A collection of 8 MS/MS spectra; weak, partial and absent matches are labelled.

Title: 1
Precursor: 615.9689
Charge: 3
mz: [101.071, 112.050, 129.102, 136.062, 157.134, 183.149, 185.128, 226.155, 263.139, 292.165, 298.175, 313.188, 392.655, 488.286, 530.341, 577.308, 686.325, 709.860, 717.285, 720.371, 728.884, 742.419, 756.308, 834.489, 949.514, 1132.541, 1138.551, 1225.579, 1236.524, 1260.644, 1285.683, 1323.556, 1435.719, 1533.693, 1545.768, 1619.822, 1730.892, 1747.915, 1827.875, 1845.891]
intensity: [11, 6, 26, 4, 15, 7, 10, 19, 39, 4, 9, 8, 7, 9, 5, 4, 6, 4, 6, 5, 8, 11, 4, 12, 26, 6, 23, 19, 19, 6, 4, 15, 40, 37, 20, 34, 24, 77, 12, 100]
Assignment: KYS(+79.97)TSHLDAFKPKPF
Confidence: low
Also possible: KYSTS(+79.97)HLDAFKPKPF [very low]; KYST(+79.97)SHLDAFKPKPF [very low]
Measured neutral mass: 1844.885 Da
What each peak is (first sequence): 263.139 -> y2, 488.286 -> y4, 834.489 -> y7, 949.514 -> y8, 292.165 -> b2, 392.655 -> b6++, 728.884 -> y13-H3PO4++, 1619.822 -> y14-H3PO4, 686.325 -> b6-H3PO4, 1132.541 -> b10-H3PO4, 1260.644 -> b11-H3PO4, 1845.891 -> p

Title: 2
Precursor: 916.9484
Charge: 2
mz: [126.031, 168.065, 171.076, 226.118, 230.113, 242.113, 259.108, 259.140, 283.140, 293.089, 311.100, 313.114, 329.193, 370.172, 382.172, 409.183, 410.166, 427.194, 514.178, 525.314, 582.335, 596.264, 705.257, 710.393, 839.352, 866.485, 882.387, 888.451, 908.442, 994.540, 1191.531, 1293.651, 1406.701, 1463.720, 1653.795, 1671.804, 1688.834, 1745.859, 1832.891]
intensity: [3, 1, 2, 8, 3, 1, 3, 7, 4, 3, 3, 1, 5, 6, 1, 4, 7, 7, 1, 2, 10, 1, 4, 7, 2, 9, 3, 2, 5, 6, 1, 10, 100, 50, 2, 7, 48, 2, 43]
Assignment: SGPQGP(+15.99)P(+15.99)GEQGVQGPVGPR
Confidence: moderate
Measured neutral mass: 1831.882 Da
What each peak is: 329.193 -> y3, 525.314 -> y5, 582.335 -> y6, 710.393 -> y7, 866.485 -> y9, 994.540 -> y10, 1293.651 -> y13, 1406.701 -> y14, 1463.720 -> y15, 1688.834 -> y17, 1745.859 -> y18, 242.113 -> b3, 370.172 -> b4, 427.194 -> b5, 839.352 -> b9, 1671.804 -> y17-NH3, 409.183 -> b5-H2O, 410.166 -> b5-NH3, 908.442 -> p-NH3++, 1832.891 -> p, 171.076 -> internal GP(+15.99), 226.118 -> internal PQ, 283.140 -> internal GPQ

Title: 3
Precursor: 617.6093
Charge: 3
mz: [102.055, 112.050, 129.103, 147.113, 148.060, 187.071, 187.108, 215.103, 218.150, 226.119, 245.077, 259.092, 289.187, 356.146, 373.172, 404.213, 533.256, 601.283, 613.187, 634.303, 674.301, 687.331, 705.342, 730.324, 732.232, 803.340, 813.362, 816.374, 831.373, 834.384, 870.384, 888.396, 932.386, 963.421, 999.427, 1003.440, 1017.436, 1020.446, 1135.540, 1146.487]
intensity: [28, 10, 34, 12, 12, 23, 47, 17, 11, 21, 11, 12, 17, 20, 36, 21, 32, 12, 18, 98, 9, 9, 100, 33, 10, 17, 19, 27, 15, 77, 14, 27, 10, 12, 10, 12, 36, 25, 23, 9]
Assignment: DVKEEETGEEATEDAAK
Confidence: very high
Intensity explained: 80%
Cleavages seen: 13 of 16
Measured neutral mass: 1849.806 Da
What each peak is: 147.113 -> y1, 218.150 -> y2, 289.187 -> y3, 404.213 -> y4, 533.256 -> y5, 634.303 -> y6, 705.342 -> y7, 834.384 -> y8, 963.421 -> y9, 1020.446 -> y10, 215.103 -> b2, 601.283 -> b5, 730.324 -> b6, 831.373 -> b7, 888.396 -> b8, 1017.436 -> b9, 1146.487 -> b10, 129.103 -> y1-H2O, 687.331 -> y7-H2O, 816.374 -> y8-H2O, 813.362 -> b7-H2O, 870.384 -> b8-H2O, 999.427 -> b9-H2O, 187.108 -> a2, 187.071 -> internal GE, 245.077 -> internal ED, 259.092 -> internal EE, 102.055 -> immonium E

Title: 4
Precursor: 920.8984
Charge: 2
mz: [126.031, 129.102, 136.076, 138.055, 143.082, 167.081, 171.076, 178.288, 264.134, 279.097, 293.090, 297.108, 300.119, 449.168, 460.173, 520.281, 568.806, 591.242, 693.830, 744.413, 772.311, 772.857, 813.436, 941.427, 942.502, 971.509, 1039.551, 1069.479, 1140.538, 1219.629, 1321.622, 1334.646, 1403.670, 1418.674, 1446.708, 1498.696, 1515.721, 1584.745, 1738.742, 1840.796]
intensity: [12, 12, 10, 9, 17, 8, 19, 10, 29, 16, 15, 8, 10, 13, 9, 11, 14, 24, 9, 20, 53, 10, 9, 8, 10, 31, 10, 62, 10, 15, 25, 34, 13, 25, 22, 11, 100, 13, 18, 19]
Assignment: SAS(+79.97)PPPRPAQPTNYDY
Confidence: low
Also possible: S(+79.97)ASPPPRPAQPTNYDY [very low]
Measured neutral mass: 1839.782 Da
What each peak is (first sequence): 297.108 -> y2, 460.173 -> y3, 772.311 -> y6, 1321.622 -> y11, 1418.674 -> y12, 1515.721 -> y13, 941.427 -> b9, 1069.479 -> b10, 772.857 -> b14++, 279.097 -> y2-H2O, 1498.696 -> y13-NH3, 1584.745 -> y14-H3PO4, 971.509 -> b10-H3PO4, 1446.708 -> b14-H3PO4, 1840.796 -> p, 591.242 -> internal PTNYD, 136.076 -> immonium Y

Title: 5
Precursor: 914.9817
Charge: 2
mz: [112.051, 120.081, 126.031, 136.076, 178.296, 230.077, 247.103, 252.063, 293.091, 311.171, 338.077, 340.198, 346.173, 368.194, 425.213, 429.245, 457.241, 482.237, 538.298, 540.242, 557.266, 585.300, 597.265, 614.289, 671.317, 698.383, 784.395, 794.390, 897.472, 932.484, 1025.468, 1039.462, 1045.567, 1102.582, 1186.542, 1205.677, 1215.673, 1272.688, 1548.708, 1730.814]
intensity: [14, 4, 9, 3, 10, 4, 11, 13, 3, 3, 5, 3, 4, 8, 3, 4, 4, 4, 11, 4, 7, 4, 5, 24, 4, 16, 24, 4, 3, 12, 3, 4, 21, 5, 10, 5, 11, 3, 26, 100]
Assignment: DKNVQIYAIGLGPNVNN
Confidence: very high
Intensity explained: 45%
Cleavages seen: 10 of 16
Measured neutral mass: 1827.949 Da
What each peak is: 247.103 -> y2, 346.173 -> y3, 557.266 -> y5, 614.289 -> y6, 784.395 -> y8, 897.472 -> y9, 457.241 -> b4, 585.300 -> b5, 698.383 -> b6, 932.484 -> b8, 1045.567 -> b9, 1102.582 -> b10, 1215.673 -> b11, 1272.688 -> b12, 230.077 -> y2-NH3, 540.242 -> y5-NH3, 597.265 -> y6-NH3, 429.245 -> a4, 311.171 -> internal PNV, 368.194 -> internal GPNV, 425.213 -> internal PNVN, 136.076 -> immonium Y

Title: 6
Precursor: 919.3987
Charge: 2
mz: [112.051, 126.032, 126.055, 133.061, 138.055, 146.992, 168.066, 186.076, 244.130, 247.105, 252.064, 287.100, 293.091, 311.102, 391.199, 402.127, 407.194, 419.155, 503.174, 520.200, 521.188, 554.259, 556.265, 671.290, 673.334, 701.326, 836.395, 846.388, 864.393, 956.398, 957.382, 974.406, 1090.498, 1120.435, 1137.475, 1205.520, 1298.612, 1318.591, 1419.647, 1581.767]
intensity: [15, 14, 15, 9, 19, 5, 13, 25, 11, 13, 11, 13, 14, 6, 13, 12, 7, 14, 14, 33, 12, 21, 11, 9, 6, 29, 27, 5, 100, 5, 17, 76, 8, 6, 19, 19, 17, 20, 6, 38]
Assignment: KDFYFYPEN(+0.98)ITN(+0.98)GNN
Confidence: high
Also possible: KDFYFYPEN(+0.98)ITNGN(+0.98)N [very low]
Intensity explained: 71%
Cleavages seen: 11 of 14
Measured neutral mass: 1836.783 Da
What each peak is (first sequence): 133.061 -> y1, 247.105 -> y2, 419.155 -> y4, 520.200 -> y5, 974.406 -> y9, 1137.475 -> y10, 244.130 -> b2, 391.199 -> b3, 554.259 -> b4, 701.326 -> b5, 864.393 -> b6, 1090.498 -> b8, 1205.520 -> b9, 1318.591 -> b10, 1419.647 -> b11, 287.100 -> y3-NH3, 402.127 -> y4-NH3, 503.174 -> y5-NH3, 956.398 -> y9-H2O, 957.382 -> y9-NH3, 1120.435 -> y10-NH3, 846.388 -> b6-H2O, 673.334 -> a5, 836.395 -> a6, 556.265 -> internal PEN(+0.98)IT, 671.290 -> internal PEN(+0.98)ITN(+0.98)

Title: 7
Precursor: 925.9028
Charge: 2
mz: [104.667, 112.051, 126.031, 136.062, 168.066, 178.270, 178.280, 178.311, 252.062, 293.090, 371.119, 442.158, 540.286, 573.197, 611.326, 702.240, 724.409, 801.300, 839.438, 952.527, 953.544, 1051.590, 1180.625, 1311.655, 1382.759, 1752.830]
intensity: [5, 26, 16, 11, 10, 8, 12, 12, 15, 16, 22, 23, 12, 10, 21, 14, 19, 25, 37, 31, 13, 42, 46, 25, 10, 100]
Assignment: S(+79.97)DGEAMEVIDIAHIDR
Confidence: very high
Intensity explained: 58%
Cleavages seen: 8 of 15
Measured neutral mass: 1849.791 Da
What each peak is: 540.286 -> y4, 611.326 -> y5, 724.409 -> y6, 839.438 -> y7, 952.527 -> y8, 1051.590 -> y9, 1180.625 -> y10, 1311.655 -> y11, 371.119 -> b4-H3PO4, 442.158 -> b5-H3PO4, 573.197 -> b6-H3PO4, 702.240 -> b7-H3PO4, 801.300 -> b8-H3PO4, 953.544 -> y8 M+1

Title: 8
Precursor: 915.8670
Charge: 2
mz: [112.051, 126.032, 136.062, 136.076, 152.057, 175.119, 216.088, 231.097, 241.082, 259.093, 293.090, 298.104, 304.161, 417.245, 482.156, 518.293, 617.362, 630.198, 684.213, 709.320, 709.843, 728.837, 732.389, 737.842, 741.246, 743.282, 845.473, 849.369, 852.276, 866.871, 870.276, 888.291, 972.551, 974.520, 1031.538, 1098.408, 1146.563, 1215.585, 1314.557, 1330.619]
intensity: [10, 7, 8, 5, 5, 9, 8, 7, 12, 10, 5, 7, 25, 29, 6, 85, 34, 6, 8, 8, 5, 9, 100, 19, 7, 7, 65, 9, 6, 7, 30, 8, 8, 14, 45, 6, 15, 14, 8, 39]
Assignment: EEGSDS(+79.97)DGEIDVTIER
Confidence: high
Intensity explained: 76%
Cleavages seen: 11 of 15
Measured neutral mass: 1829.719 Da
What each peak is: 175.119 -> y1, 304.161 -> y2, 417.245 -> y3, 518.293 -> y4, 617.362 -> y5, 732.389 -> y6, 845.473 -> y7, 974.520 -> y8, 1031.538 -> y9, 1146.563 -> y10, 259.093 -> b2, 1215.585 -> y11-H3PO4, 1330.619 -> y12-H3PO4, 709.320 -> y13-H3PO4++, 737.842 -> y14-H3PO4++, 241.082 -> b2-H2O, 298.104 -> b3-H2O, 888.291 -> b9-H3PO4, 231.097 -> a2

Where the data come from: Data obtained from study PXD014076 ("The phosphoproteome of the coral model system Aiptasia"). Source organism: Exaiptasia diaphana. Phosphoproteomics of the sea anemone Aiptasia comparing aposymbiotic (symbiont-free) and symbiotic anemones. Sample details: material: whole anemones; extract: TiO2 phosphopeptide enrichment after high pH fractionation. Enzymatic digestion was performed using trypsin. The peak lists were processed by MaxQuant, which moves fragments of known charge to their 1+ m/z.